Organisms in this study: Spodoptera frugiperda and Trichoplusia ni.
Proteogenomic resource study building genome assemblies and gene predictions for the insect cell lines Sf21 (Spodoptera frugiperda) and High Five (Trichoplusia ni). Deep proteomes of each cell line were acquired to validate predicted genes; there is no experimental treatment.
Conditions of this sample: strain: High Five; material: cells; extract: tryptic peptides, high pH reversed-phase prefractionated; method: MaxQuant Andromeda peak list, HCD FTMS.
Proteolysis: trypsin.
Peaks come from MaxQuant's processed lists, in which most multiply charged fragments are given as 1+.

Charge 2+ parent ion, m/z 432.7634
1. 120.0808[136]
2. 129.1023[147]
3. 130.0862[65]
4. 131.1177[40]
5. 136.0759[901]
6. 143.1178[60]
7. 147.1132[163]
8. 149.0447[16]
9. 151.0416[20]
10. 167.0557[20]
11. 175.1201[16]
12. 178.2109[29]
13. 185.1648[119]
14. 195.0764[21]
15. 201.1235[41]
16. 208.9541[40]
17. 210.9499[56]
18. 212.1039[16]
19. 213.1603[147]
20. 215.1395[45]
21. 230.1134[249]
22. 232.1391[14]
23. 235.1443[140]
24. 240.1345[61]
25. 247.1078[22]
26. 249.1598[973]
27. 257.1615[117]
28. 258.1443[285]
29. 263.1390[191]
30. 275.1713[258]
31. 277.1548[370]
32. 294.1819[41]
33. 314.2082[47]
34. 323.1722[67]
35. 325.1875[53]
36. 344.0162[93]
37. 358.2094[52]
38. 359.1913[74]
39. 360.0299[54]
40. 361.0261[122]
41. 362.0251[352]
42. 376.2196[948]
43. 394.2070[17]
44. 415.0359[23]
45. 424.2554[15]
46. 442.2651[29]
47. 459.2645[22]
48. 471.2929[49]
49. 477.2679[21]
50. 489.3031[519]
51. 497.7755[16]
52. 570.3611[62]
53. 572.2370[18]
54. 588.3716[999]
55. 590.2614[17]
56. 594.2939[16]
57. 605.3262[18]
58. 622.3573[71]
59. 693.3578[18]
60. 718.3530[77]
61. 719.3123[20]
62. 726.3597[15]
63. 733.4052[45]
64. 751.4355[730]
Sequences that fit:
#1 IYVITQK (prob. 0.99)
Modified residues: none
Chemical formula: C41H69N9O11
Precursor mass error: +0.7 ppm
Protein match: Protein 4.1 homolog isoform X1 (LOC113494423, A0A7E5VJS5)
Location: 2527-2533
Observed mass: 863.512 Da
Order not fixed by the main ion series: none
Ions assigned:
1. 120.0808[136] unknown
2. 129.1023[147] y(1)-H2O
3. 130.0862[65] y(1)-NH3
4. 131.1177[40] unknown
5. 136.0759[901] Imm-Y
6. 143.1178[60] unknown
7. 147.1132[163] y(1)
8. 149.0447[16] unknown
9. 151.0416[20] unknown
10. 167.0557[20] unknown
11. 175.1201[16] unknown
12. 178.2109[29] unknown
13. 185.1648[119] VI-CO internal
14. 195.0764[21] unknown
15. 201.1235[41] unknown
16. 208.9541[40] unknown
17. 210.9499[56] unknown
18. 212.1039[16] TQ-H2O internal
19. 213.1603[147] VI internal
20. 215.1395[45] IT internal
21. 230.1134[249] TQ internal
22. 232.1391[14] unknown
23. 235.1443[140] YV-CO internal
24. 240.1345[61] unknown
25. 247.1078[22] unknown
26. 249.1598[973] a(2)
27. 257.1615[117] y(2)-H2O
28. 258.1443[285] y(2)-NH3
29. 263.1390[191] YV internal
30. 275.1713[258] y(2)
31. 277.1548[370] b(2)
32. 294.1819[41] unknown
33. 314.2082[47] VIT internal
34. 323.1722[67] unknown
35. 325.1875[53] unknown
36. 344.0162[93] unknown
37. 358.2094[52] b(3)-H2O
38. 359.1913[74] y(3)-NH3
39. 360.0299[54] unknown
40. 361.0261[122] unknown
41. 362.0251[352] unknown
42. 376.2196[948] b(3)
43. 394.2070[17] unknown
44. 415.0359[23] unknown
45. 424.2554[15] unknown
46. 442.2651[29] VITQ internal
47. 459.2645[22] unknown
48. 471.2929[49] b(4)-H2O
49. 477.2679[21] YVIT internal
50. 489.3031[519] b(4)
51. 497.7755[16] unknown
52. 570.3611[62] y(5)-H2O
53. 572.2370[18] unknown
54. 588.3716[999] y(5)
55. 590.2614[17] unknown
56. 594.2939[16] unknown
57. 605.3262[18] unknown
58. 622.3573[71] unknown
59. 693.3578[18] unknown
60. 718.3530[77] unknown
61. 719.3123[20] unknown
62. 726.3597[15] unknown
63. 733.4052[45] unknown
64. 751.4355[730] y(6)